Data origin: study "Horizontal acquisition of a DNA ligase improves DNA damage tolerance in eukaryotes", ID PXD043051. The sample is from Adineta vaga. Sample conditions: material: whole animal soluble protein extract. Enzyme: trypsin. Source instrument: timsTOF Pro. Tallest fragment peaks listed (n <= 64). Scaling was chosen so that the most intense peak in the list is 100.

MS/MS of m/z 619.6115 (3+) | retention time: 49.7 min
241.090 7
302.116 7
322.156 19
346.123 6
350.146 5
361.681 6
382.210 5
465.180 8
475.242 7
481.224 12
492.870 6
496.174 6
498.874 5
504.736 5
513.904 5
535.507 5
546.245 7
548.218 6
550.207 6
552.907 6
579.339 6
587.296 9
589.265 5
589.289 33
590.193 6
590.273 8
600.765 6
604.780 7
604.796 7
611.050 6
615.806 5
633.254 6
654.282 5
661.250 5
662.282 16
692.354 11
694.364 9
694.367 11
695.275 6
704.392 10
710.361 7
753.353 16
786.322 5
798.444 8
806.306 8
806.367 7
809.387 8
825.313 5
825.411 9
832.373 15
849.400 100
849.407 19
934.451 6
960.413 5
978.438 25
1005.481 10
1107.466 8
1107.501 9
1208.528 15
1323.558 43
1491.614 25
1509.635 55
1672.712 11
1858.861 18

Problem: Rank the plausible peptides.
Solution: ALYWDTEEPYNYHR
How sure: 99%

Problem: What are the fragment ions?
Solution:
y3: 475.242
y4: 589.289
y6: 849.400
y7: 978.438
y8: 1107.501
y9: 1208.528
y9²⁺: 604.780
y10: 1323.558
y10²⁺: 662.282
y11: 1509.635
y12: 1672.712
y6-NH3: 832.373
y11-H2O: 1491.614
int WD: 302.116
int DTE: 346.123
int YWD: 465.180